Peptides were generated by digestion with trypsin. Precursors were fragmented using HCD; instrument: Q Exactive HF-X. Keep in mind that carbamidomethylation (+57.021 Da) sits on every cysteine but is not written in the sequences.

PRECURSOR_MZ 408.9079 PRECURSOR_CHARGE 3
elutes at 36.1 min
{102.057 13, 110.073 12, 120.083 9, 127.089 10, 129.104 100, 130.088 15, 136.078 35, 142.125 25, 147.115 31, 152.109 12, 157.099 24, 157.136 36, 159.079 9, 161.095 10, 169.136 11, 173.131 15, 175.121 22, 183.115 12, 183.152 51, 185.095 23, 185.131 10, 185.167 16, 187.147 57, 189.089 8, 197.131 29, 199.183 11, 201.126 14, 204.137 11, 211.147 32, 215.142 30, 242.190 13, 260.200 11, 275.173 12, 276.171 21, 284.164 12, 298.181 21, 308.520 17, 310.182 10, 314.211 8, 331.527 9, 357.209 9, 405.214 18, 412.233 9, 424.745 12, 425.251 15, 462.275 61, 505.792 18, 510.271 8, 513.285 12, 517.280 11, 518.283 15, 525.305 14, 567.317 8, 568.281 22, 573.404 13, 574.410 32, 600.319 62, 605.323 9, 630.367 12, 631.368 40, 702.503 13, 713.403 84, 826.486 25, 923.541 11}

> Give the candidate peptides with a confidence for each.
  LTSPIISTHAGK (99%)

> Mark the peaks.
129.104 y1-18
713.403 y7
600.319 y6
462.275 y9^2
187.147 a2
147.115 y1
215.142 b2
197.131 b2-18
826.486 y8
298.181 SPI internal
505.792 y10^2
308.520 y9^3
130.088 y1-17
110.073 H immonium
275.173 y3
284.164 b3-18
513.285 y5
923.541 y9
204.137 y2
412.233 y4
357.209 y7^2
314.211 IIS internal